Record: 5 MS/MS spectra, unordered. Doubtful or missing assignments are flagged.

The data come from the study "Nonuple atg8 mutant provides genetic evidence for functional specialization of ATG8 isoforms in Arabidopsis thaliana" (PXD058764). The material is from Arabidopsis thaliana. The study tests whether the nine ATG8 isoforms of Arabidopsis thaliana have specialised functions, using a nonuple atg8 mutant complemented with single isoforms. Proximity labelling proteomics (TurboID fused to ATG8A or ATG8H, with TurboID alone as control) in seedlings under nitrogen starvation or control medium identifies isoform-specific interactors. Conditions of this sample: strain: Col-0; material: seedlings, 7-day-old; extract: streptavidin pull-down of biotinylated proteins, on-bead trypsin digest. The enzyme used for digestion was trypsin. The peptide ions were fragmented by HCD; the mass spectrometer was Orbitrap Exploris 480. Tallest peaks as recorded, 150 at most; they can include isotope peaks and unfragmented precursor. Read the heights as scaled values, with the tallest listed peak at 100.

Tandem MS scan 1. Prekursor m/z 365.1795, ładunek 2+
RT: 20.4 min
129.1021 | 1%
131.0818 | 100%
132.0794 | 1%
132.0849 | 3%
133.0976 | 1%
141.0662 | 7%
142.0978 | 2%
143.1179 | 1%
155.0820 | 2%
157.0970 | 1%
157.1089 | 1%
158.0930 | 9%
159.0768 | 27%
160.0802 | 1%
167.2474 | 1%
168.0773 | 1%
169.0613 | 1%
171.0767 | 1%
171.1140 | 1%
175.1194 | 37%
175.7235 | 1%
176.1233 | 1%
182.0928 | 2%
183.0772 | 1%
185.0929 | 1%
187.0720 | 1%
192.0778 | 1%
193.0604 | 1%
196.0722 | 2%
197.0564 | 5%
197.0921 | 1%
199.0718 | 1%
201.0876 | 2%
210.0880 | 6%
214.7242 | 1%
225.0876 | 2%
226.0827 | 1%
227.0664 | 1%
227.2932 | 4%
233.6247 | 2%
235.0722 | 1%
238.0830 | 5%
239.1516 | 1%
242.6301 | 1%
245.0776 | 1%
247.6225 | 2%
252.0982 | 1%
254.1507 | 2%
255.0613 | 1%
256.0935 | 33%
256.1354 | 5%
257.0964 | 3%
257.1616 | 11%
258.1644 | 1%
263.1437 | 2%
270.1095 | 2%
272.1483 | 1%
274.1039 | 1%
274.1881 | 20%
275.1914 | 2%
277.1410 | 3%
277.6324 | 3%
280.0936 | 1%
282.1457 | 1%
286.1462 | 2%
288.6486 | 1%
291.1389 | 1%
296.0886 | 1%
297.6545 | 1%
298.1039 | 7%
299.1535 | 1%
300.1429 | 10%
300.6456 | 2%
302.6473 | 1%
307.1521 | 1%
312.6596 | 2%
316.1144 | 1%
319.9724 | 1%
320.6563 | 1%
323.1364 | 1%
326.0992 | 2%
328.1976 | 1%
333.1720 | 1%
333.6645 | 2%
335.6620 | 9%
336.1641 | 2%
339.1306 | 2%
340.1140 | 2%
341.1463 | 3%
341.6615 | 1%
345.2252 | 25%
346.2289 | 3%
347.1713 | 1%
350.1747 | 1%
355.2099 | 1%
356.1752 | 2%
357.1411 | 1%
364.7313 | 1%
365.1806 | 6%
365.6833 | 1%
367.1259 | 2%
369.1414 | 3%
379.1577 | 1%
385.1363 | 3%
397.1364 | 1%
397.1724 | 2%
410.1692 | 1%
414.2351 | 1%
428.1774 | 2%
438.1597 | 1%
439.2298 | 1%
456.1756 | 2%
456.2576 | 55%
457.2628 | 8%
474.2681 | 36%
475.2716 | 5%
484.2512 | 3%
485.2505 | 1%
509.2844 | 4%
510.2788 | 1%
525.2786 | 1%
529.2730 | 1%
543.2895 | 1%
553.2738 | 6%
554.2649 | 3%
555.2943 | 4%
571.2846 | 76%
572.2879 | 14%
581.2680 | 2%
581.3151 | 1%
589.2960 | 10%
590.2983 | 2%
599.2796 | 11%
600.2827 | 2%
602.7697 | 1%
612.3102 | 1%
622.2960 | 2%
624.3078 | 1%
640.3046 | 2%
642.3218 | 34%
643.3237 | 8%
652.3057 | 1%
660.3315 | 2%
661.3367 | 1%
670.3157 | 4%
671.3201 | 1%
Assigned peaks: 175.12 y1+; 274.19 y2+; 345.23 y3+; 474.27 y4+; 571.28 y5+; 286.15 y5++; 642.32 y6+; 159.08 b2+; 256.09 b3+; 385.14 b4+; 456.18 b5+; 157.11 y1-H2O+; 158.09 y1-NH3+; 257.16 y2-NH3+; 328.20 y3-NH3+; 456.26 y4-H2O+; 553.27 y5-H2O+; 277.14 y5-H2O++; 277.63 y5-NH3++; 624.31 y6-H2O+; 312.66 y6-H2O++; 141.07 b2-H2O+; 238.08 b3-H2O+; 367.13 b4-H2O+; 438.16 b5-H2O+; 131.08 a2+; 357.14 a4+; 428.18 a5+; 356.18 prec-H2O++; 365.18 prec++; 143.12 int AV-CO; 169.06 int AD(-18.01); 171.11 int AV; 183.08 int EA-H2O; 199.07 int D(-18.01)E-CO; 201.09 int EA; 227.07 int D(-18.01)E; 280.09 int AD(-18.01)E-H2O; 298.10 int AD(-18.01)E; 369.14 int AD(-18.01)EA; 397.17 int D(-18.01)EAV; 132.08 a2+ isotope; 160.08 b2+ isotope; 176.12 y1+ isotope; 257.10 b3+ isotope; 258.16 y2-NH3+ isotope; 275.19 y2+ isotope; 346.23 y3+ isotope; 365.68 prec++ isotope; 457.26 y4-H2O+ isotope; 475.27 y4+ isotope; 572.29 y5+ isotope; 643.32 y6+ isotope
Ranked matches: {"SAD(-18.01)EAVR": "90%"}
Precursor error: -1.2 ppm
Bond coverage: 6 of 6
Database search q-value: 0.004

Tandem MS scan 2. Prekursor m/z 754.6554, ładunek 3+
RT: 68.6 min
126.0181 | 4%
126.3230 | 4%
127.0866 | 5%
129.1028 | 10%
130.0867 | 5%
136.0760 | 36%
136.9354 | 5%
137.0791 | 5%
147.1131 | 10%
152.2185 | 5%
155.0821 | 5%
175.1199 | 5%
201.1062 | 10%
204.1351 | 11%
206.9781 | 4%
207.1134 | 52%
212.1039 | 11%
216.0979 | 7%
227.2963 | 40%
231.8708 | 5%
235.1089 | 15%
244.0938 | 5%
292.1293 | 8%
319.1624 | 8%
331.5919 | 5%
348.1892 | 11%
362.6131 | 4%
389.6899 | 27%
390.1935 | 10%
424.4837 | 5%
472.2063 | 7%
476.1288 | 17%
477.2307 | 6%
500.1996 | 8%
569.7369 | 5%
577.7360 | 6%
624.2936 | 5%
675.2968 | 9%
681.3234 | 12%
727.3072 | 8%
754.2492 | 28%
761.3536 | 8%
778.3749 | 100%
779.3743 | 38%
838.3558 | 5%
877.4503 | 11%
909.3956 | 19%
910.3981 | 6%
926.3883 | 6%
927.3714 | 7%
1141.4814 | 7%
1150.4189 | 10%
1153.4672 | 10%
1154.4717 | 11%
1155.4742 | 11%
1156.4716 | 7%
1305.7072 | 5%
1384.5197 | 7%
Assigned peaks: 147.11 y1+; 348.19 y3+; 477.23 y4+; 624.29 y5+; 681.32 y6+; 778.37 y7+; 389.69 y7++; 877.45 y8+; 1141.48 y10+; 727.31 y13++; 235.11 b2+; 292.13 b3+; 909.40 b9+; 1384.52 b13+; 129.10 y1-H2O+; 130.09 y1-NH3+; 761.35 y7-NH3+; 207.11 a2+; 127.09 int PG-CO; 155.08 int PG; 212.10 int PN; 216.10 int EN-CO; 244.09 int EN; 476.13 int PNC(+45.99)D; 136.08 immonium Y; 137.08 immonium Y isotope; 390.19 y7++ isotope; 779.37 y7+ isotope; 910.40 b9+ isotope
Ranked matches: {"AYGSGKEDTPNC(+45.99)DVPGFENSK isolated at M+1": "99%"}
Bond coverage: 12 of 20
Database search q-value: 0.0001

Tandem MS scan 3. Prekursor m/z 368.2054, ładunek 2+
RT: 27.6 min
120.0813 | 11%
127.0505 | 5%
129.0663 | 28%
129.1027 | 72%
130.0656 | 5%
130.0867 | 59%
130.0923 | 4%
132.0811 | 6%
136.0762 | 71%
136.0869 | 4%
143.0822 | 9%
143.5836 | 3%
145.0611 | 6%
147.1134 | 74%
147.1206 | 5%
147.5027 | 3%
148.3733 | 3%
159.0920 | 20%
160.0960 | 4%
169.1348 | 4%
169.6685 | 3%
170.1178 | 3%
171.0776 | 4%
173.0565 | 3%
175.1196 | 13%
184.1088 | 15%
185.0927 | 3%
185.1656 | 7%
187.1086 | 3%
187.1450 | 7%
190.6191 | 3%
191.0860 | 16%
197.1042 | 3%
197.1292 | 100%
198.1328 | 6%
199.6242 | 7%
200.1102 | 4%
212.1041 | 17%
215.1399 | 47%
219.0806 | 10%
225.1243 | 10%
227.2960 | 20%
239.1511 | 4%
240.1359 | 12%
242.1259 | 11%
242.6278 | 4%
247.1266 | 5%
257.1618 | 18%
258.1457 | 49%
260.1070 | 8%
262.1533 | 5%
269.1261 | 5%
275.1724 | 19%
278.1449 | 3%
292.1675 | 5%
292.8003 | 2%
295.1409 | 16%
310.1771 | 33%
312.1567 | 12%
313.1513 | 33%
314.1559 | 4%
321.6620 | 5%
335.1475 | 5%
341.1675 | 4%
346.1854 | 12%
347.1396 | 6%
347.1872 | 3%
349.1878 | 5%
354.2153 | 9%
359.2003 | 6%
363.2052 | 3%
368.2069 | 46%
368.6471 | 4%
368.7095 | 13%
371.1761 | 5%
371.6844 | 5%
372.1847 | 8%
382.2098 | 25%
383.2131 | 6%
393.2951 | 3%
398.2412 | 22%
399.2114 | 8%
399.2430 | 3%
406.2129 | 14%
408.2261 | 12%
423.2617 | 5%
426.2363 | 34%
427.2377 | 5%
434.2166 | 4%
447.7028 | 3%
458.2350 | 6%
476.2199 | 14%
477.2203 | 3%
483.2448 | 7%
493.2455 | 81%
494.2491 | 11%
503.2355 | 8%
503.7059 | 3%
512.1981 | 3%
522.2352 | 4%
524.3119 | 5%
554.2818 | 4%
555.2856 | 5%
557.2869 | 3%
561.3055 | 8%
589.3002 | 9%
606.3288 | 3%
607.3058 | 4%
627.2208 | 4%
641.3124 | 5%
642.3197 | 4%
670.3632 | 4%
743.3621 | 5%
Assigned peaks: 147.11 y1+; 310.18 y2+; 423.26 y3+; 524.31 y4+; 143.08 b2+; 212.10 b3+; 313.15 b4+; 426.24 b5+; 589.30 b6+; 129.10 y1-H2O+; 130.09 y1-NH3+; 292.17 y2-H2O+; 295.14 b4-H2O+; 408.23 b5-H2O+; 184.11 a3+; 398.24 a5+; 561.31 a6+; 359.20 prec-H2O++; 368.21 prec++; 136.08 immonium Y; 314.16 b4+ isotope; 368.71 prec++ isotope; 399.24 a5+ isotope; 427.24 b5+ isotope
Ranked matches: {"AAS(-18.01)TLYK": "75%", "AAST(-18.01)LYK": "10%"}
Same sequence; the site is what is uncertain.

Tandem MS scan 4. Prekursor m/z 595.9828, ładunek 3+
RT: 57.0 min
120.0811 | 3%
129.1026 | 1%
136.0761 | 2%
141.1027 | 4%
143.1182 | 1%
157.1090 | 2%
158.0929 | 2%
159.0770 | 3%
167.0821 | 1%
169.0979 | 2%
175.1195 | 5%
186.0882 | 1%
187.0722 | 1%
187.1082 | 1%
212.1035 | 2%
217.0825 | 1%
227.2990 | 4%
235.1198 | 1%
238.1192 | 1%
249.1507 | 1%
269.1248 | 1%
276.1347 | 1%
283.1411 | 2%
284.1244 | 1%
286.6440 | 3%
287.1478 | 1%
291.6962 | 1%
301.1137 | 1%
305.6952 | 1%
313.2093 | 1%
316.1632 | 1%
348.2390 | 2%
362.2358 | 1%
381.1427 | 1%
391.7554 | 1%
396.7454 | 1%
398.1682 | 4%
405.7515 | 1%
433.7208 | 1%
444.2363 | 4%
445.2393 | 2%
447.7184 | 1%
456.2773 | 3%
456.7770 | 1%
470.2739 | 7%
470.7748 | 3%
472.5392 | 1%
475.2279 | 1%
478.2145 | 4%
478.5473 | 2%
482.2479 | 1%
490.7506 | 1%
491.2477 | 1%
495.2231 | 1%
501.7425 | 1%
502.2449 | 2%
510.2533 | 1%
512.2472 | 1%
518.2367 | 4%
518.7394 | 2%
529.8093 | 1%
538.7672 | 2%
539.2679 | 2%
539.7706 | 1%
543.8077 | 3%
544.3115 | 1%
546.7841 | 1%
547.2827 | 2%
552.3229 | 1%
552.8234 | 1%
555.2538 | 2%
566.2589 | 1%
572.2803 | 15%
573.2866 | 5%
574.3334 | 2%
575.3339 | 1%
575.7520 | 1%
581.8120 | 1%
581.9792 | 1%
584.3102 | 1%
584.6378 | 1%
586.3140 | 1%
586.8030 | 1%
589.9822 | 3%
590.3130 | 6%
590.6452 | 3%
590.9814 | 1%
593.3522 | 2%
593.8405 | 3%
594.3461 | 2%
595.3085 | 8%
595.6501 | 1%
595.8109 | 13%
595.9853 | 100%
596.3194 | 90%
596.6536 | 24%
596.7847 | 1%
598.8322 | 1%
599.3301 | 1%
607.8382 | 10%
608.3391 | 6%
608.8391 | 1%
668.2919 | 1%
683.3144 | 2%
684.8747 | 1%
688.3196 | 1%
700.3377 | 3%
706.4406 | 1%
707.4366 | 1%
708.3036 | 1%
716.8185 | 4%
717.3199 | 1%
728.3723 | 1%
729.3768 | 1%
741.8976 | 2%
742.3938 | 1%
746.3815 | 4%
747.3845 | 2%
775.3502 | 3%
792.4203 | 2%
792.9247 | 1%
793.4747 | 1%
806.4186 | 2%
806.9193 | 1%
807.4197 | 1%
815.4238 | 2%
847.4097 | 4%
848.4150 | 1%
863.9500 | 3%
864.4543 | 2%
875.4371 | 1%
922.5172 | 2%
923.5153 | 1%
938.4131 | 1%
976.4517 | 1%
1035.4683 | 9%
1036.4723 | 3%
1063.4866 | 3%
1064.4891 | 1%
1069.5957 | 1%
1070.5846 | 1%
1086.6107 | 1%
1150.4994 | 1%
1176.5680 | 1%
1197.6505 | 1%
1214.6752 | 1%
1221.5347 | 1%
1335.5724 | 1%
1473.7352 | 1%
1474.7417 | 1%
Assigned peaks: 175.12 y1+; 475.23 y4+; 238.12 y4++; 572.28 y5+; 286.64 y5++; 593.84 y10++; 157.11 y1-H2O+; 158.09 y1-NH3+; 555.25 y5-NH3+; 1069.60 y9-H2O+; 1070.58 y9-NH3+; 595.65 prec+++; 120.08 immonium F; 287.15 y5++ isotope; 573.29 y5+ isotope; 594.35 y10++ isotope; 595.99 prec+++ isotope; 596.32 prec+++ 2nd isotope; 596.65 prec+++ 3rd isotope
Ranked matches: {"GPDVTQ(+0.98)VLVRFPNGER isolated at M+1": "70%"}

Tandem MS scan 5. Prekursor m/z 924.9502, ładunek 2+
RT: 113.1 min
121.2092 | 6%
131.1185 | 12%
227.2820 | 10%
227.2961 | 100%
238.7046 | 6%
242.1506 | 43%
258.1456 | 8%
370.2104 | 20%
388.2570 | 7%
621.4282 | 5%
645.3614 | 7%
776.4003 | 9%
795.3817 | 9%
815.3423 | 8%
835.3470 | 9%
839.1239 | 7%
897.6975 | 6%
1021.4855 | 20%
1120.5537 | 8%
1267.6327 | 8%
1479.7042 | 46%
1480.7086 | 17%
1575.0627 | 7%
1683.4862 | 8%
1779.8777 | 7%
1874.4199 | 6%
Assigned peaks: 388.26 y3+; 645.36 y5+; 776.40 y6+; 1021.49 y8+; 1120.55 y9+; 1267.63 y10+; 1479.70 y12+; 242.15 b2+; 370.21 b3+; 258.15 y2-NH3+; 795.38 y13-H2O++; 1480.71 y12+ isotope
Ranked matches: {"LQQPDFVNMMQEIQK": "99%"}
Precursor error: -2.8 ppm
Bond coverage: 8 of 14
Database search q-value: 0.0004
Peptide ends: one end was not made by the enzyme